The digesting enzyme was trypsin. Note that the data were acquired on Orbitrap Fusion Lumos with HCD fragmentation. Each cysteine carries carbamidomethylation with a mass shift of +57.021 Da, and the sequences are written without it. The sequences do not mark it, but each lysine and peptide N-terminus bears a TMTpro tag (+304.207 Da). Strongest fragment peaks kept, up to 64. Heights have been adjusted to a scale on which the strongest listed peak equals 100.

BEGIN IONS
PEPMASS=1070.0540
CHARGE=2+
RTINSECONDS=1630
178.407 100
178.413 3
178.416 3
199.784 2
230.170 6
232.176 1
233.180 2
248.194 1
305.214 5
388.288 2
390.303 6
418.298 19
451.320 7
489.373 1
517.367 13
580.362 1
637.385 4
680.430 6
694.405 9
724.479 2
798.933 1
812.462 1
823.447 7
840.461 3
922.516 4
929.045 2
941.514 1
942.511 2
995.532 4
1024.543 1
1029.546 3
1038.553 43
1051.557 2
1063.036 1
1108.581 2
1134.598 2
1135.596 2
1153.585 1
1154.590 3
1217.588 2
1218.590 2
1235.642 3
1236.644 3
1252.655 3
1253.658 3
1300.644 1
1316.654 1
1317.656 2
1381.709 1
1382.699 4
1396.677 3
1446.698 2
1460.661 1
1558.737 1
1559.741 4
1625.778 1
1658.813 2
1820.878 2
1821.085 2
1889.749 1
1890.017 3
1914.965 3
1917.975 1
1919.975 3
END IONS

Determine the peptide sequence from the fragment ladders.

Precursor: m/z 1070.0540; charge: 2+; neutral mass: 2138.093 Da.

From a start of water plus a proton (19.018), the y ions read from the C-terminal end:
y1 451.320: +432.302 = K(+304.21)
y2 580.362: +129.042 = E
y3 637.385: +57.023 = G
y4 694.405: +57.020 = G
y5 823.447: +129.042 = E
y6 922.516: +99.069 = V
y7 1051.557: +129.041 = E
From: last y ion; to: whole peptide (MH+); difference: 1087.54 = a gap (residues unknown)

b series, read from the N-terminus, starting from a proton (1.007):
b1 418.298: +417.291 = L/I with the terminal +304.21
b2 517.367: +99.069 = V
b3 680.430: +163.063 = Y
b4 840.461: +160.031 = C(+57.02)
b5 941.514: +101.053 = T
b7 1217.588: +276.074 = tentatively E + M(+15.99), order unknown
b8 1316.654: +99.066 = V
b ion 1559.741: +243.087 = tentatively D + Q, or E + N, or G + W, order unknown
Step from the last b ion to MH+ less water: 561.35 = tentatively E + K(+304.21), order unknown

b 941.514 plus y 1051.557 differs from the neutral mass plus two protons by 147.04 = M(+15.99)

It matches IVYCTM[+15.9949]EVEGGEK, which is 2138.088 Da by calculation. Note that the steps do not separate L from I.

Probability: 99%
Assignments: [(305.214, "whole tag"), (390.303, "a1"), (418.298, "b1"), (451.320, "y1"), (489.373, "a2"), (517.367, "b2"), (580.362, "y2"), (637.385, "y3"), (680.430, "b3"), (694.405, "y4"), (812.462, "a4"), (823.447, "y5"), (840.461, "b4"), (922.516, "y6"), (941.514, "b5"), (1024.543, "b6-CH4SO"), (1051.557, "y7"), (1134.598, "y8-CH4SO"), (1135.596, "y8-CH4SO iso1"), (1153.585, "b7-CH4SO"), (1217.588, "b7"), (1218.590, "b7 iso1"), (1235.642, "y9-CH4SO"), (1236.644, "y9-CH4SO iso1"), (1252.655, "b8-CH4SO"), (1253.658, "b8-CH4SO iso1"), (1316.654, "b8"), (1317.656, "b8 iso1"), (1558.737, "y11-CH4SO"), (1559.741, "b11")]